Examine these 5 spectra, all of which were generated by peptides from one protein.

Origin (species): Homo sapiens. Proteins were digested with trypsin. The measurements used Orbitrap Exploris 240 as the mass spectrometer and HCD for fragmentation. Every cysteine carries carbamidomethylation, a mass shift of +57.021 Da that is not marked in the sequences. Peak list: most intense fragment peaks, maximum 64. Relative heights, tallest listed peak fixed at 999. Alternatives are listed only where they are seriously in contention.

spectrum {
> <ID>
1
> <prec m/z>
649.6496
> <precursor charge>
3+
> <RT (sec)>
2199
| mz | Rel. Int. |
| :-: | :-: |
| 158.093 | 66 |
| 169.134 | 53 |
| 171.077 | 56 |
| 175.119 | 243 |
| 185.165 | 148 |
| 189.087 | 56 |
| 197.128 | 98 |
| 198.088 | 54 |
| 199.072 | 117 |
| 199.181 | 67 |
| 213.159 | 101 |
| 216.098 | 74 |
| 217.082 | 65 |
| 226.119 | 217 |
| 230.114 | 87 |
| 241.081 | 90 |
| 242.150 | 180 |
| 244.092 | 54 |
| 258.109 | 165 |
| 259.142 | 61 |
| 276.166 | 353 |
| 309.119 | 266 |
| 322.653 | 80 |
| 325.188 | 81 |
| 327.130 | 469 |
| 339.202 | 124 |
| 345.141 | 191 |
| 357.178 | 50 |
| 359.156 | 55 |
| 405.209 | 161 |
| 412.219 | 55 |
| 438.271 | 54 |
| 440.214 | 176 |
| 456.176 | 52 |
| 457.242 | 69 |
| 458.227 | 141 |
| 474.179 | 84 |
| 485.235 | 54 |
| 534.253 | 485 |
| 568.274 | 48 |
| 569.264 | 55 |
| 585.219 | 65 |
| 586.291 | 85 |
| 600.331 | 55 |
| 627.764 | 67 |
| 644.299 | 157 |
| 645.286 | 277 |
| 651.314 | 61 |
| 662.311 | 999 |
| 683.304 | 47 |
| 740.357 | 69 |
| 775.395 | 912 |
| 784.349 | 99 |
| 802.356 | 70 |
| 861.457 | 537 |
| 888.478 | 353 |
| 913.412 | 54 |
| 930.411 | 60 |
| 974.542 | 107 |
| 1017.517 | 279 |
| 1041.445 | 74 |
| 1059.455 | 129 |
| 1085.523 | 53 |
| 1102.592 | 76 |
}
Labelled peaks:
* 158.09 = y1-17
* 175.12 = y1
* 189.09 = a2
* 198.09 = SQ-18 internal
* 199.07 = b2-18
* 216.10 = SQ internal
* 217.08 = b2
* 230.11 = TQ internal
* 242.15 = QL internal
* 244.09 = QD internal
* 258.11 = QE internal
* 259.14 = y2-17
* 276.17 = y2
* 322.65 = y5-18(2+)
* 327.13 = b3-18
* 345.14 = b3
* 357.18 = LQD internal
* 359.16 = TQE internal
* 405.21 = y3
* 440.21 = b4-18
* 457.24 = SQLQ internal
* 458.23 = b4
* 485.24 = QLQD internal
* 534.25 = y4
* 568.27 = b5-18
* 644.30 = y5-18
* 645.29 = y5-17
* 662.31 = y5
* 683.30 = b6-18
* 775.40 = y6
* 784.35 = b7-18
* 802.36 = b7
* 888.48 = y7
* 930.41 = b8
* 1017.52 = y8
* 1041.45 = b9-18
* 1059.46 = b9
Shortlist:
1) ESQLQDTQELLQEETR (high, 99%)

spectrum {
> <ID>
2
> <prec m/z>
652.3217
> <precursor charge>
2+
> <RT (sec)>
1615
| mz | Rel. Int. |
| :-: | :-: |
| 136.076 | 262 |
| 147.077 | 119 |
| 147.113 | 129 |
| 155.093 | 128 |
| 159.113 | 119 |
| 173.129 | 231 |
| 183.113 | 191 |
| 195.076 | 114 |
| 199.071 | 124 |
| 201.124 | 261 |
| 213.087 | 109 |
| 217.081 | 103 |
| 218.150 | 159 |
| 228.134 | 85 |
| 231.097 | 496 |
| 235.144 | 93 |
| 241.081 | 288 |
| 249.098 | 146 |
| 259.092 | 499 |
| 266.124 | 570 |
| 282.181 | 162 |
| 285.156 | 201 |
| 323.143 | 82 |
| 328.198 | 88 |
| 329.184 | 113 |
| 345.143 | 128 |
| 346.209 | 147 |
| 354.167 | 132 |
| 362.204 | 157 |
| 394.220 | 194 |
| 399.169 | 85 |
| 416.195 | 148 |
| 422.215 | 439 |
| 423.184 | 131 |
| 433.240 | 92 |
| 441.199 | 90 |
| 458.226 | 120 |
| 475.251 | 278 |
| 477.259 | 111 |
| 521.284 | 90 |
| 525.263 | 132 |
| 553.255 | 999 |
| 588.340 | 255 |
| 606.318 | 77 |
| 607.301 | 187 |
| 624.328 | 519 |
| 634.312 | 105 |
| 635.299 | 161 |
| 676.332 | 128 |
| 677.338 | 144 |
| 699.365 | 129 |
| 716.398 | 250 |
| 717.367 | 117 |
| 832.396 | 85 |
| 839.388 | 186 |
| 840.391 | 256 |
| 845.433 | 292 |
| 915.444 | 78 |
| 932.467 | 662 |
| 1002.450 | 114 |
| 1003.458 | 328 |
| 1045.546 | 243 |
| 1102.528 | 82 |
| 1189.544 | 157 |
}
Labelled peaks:
* 147.11 = y1
* 201.12 = y2-17
* 218.15 = y2
* 231.10 = a2
* 241.08 = b2-18
* 259.09 = b2
* 328.20 = y3-18
* 329.18 = y3-17
* 345.14 = SEQ internal
* 346.21 = y3
* 354.17 = b3-18
* 441.20 = b4-18
* 458.23 = y4-17
* 475.25 = y4
* 588.34 = y5
* 699.37 = y6-17
* 716.40 = y6
* 845.43 = y7
* 915.44 = y8-17
* 932.47 = y8
* 1045.55 = y9
Shortlist:
1) EELSEQLEQAK (high, 99%)

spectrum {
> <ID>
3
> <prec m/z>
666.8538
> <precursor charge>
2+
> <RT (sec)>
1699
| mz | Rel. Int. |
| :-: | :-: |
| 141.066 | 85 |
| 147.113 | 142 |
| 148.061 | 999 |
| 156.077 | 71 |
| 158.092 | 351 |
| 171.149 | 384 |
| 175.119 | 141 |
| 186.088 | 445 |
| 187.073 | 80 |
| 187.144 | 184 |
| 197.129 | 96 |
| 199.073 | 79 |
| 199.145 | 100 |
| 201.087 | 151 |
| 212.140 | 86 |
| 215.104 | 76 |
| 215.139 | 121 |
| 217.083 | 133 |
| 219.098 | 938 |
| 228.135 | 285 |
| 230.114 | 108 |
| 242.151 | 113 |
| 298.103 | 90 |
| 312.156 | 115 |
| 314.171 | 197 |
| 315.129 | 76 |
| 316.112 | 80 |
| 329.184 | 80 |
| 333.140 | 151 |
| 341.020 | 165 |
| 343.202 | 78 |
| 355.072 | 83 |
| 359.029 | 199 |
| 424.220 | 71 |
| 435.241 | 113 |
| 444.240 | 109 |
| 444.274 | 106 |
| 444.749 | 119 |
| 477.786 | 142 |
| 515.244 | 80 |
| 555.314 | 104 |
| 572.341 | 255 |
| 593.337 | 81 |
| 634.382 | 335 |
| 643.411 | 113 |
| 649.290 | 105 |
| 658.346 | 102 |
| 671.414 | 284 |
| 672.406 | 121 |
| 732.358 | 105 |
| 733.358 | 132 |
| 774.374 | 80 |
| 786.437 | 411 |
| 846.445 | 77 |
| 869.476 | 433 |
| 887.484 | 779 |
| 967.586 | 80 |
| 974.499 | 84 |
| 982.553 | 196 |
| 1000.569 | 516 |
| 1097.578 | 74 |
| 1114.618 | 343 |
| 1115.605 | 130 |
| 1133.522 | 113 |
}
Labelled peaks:
* 148.06 = y1
* 158.09 = NA-28 internal
* 186.09 = NA internal
* 187.14 = TL-28 internal
* 197.13 = TL-18 internal
* 199.07 = DT-18 internal
* 201.09 = y2-18
* 212.14 = b2-18
* 215.10 = VD internal
* 215.14 = TL internal
* 217.08 = DT internal
* 219.10 = y2
* 228.14 = QV internal
* 242.15 = LQ internal
* 314.17 = b3-17
* 315.13 = y3-18
* 316.11 = y3-17
* 329.18 = TLN internal
* 333.14 = y3
* 435.24 = b8-18(2+)
* 444.24 = b8(2+)
* 555.31 = b5-17
* 572.34 = b5
* 643.41 = a6
* 658.35 = prec-17(2+)
* 671.41 = b6
* 786.44 = b7
* 869.48 = b8-18
* 887.48 = b8
* 982.55 = b9-18
* 1000.57 = b9
* 1097.58 = b10-17
* 1114.62 = b10
Shortlist:
1) KTTLQVDTLNAE (high, 99%)

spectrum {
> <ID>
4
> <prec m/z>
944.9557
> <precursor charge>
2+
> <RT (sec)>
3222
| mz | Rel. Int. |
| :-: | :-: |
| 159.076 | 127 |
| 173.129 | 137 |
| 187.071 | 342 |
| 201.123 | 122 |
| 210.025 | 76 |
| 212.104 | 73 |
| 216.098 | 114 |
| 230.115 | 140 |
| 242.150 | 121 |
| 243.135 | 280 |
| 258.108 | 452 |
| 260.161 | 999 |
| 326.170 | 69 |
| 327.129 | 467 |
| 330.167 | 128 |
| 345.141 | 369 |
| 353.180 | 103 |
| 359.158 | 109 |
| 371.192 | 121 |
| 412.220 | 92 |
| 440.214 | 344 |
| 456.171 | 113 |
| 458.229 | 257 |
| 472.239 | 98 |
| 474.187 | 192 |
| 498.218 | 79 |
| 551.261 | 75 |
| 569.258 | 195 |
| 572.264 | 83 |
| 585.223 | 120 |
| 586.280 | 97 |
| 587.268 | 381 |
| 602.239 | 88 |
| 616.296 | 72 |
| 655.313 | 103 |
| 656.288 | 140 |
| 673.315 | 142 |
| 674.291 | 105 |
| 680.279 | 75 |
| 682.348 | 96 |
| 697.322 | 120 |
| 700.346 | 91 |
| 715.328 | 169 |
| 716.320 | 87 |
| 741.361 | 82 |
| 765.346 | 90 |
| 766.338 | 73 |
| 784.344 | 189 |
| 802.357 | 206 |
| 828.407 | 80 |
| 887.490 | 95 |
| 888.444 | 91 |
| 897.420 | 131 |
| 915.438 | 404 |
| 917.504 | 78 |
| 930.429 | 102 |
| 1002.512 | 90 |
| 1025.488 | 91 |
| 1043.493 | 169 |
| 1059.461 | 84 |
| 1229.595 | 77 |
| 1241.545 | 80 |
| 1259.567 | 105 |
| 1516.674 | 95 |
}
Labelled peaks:
* 159.08 = a2
* 173.13 = SL-28 internal
* 187.07 = b2
* 201.12 = SL internal
* 216.10 = SQ internal
* 230.12 = a3
* 242.15 = y2-18
* 243.14 = y2-17
* 258.11 = b3
* 260.16 = y2
* 327.13 = b4-18
* 330.17 = SLE internal
* 345.14 = b4
* 353.18 = QEL-18 internal
* 359.16 = TQE internal
* 371.19 = QEL internal
* 440.21 = b5-18
* 458.23 = b5
* 472.24 = TQEL internal
* 569.26 = b6-18
* 587.27 = b6
* 656.29 = b7-18
* 674.29 = b7
* 784.34 = b8-18
* 802.36 = b8
* 828.41 = y7-18
* 897.42 = b9-18
* 915.44 = b9
* 1025.49 = b10-18
* 1043.49 = b10
* 1241.55 = b12-18
* 1259.57 = b12
* 1516.67 = b14
Shortlist:
1) DAASLESQLQDTQELLQ (high, 99%)

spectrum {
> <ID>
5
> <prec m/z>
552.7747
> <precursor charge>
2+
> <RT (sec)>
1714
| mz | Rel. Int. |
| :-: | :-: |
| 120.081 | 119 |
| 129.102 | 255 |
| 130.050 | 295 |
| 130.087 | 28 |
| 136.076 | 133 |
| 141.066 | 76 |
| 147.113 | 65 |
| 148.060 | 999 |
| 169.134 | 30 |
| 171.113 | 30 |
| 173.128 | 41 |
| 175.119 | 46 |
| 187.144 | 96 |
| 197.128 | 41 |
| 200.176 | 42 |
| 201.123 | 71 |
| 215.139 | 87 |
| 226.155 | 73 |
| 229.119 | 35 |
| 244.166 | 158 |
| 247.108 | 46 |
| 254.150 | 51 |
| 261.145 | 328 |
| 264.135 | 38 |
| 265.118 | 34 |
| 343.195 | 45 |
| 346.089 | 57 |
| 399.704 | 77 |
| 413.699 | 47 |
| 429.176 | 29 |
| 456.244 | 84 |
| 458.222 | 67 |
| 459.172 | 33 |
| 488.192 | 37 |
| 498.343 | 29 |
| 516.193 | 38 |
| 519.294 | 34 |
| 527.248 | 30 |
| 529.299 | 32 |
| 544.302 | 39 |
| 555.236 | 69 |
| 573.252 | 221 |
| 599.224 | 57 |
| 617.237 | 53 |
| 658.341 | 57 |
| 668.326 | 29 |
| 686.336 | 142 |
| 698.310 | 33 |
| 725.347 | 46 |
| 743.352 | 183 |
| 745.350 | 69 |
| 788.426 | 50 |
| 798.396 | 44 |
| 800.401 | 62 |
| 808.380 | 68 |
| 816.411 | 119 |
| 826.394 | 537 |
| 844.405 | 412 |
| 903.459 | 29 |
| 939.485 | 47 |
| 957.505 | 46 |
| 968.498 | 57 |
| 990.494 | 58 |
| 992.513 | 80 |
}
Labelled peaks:
* 130.05 = y1-18
* 148.06 = y1
* 171.11 = LG internal
* 187.14 = TI-28 internal
* 197.13 = TI-18 internal
* 200.18 = a2
* 201.12 = DL-28 internal
* 215.14 = TI internal
* 229.12 = DL internal
* 261.15 = y2
* 343.20 = b3
* 346.09 = DDD internal
* 413.70 = b8-18(2+)
* 458.22 = b4
* 459.17 = DDDL internal
* 555.24 = b5-18
* 573.25 = b5
* 658.34 = a6
* 668.33 = b6-18
* 686.34 = b6
* 725.35 = b7-18
* 743.35 = b7
* 816.41 = a8
* 826.39 = b8-18
* 844.41 = b8
* 939.49 = b9-18
Shortlist:
1) KVDDDLGTIE (high, 99%)

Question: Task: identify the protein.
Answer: Myosin-10 (MYH10, P35580).